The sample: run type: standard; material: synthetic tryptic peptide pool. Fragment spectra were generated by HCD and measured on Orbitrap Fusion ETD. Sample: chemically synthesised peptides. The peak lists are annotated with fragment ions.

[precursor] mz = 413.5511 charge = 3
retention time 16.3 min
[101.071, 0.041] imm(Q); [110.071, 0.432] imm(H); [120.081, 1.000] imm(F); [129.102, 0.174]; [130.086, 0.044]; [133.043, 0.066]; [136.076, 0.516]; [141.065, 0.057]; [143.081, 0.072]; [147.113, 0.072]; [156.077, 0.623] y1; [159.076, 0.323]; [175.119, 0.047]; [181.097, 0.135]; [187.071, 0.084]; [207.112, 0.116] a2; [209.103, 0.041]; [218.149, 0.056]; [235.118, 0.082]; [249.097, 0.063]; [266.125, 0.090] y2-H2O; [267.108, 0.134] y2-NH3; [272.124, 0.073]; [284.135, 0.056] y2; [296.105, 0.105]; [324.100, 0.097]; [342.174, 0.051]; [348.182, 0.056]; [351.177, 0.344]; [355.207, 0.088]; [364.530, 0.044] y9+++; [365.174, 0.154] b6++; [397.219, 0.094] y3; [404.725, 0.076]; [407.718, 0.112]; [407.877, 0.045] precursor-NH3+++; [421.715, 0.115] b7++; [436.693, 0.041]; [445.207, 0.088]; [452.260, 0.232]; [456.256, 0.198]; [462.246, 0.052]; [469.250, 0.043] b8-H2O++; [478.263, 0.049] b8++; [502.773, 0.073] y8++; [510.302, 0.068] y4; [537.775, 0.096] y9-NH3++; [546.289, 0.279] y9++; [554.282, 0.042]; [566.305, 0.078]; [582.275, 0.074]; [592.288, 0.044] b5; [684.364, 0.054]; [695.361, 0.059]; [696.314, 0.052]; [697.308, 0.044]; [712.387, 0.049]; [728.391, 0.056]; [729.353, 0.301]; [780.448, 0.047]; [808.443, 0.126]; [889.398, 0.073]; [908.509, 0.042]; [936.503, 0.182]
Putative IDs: {"FSNRSHLLQH": "99%"}
Mods: none
Calculated mass: 1237.6316 Da
Precursor error: -0.1 ppm
Cleavages seen: 7 of 9